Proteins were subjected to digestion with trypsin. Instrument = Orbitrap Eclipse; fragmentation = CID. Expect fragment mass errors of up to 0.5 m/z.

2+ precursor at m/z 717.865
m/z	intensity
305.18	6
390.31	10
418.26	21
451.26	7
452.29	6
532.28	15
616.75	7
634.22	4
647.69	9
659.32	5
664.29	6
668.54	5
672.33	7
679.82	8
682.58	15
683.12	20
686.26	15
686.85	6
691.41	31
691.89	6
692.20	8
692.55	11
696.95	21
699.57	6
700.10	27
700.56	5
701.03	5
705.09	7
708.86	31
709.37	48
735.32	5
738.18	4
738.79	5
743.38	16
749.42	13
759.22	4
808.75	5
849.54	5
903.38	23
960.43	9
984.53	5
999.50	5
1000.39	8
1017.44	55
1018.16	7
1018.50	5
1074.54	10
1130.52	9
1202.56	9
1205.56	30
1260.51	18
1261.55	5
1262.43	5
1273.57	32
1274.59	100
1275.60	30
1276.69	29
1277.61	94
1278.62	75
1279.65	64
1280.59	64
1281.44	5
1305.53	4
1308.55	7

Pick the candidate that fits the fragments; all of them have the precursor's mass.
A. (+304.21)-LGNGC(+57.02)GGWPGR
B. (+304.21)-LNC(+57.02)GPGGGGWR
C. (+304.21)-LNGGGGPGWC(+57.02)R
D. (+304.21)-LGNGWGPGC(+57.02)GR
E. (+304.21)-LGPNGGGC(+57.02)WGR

B, sequence (+304.21)-LNC(+57.02)GPGGGGWR. b and y ions with a match: 4 for A, 12 for B, 6 for C, 4 for D and 8 for E.

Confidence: near certain, 99%
What each peak is: 390.31: a1, 418.26: b1 or y3, 532.28: y5 or b2, 664.29: a3, 686.26: y7, 708.86: precursor-H2O++, 743.38: y8, 749.42: b4, 903.38: y9, 960.43: b7, 999.50: b8-H2O, 1017.44: y10, 1074.54: b9, 1260.51: b10, 1261.55: b10 iso1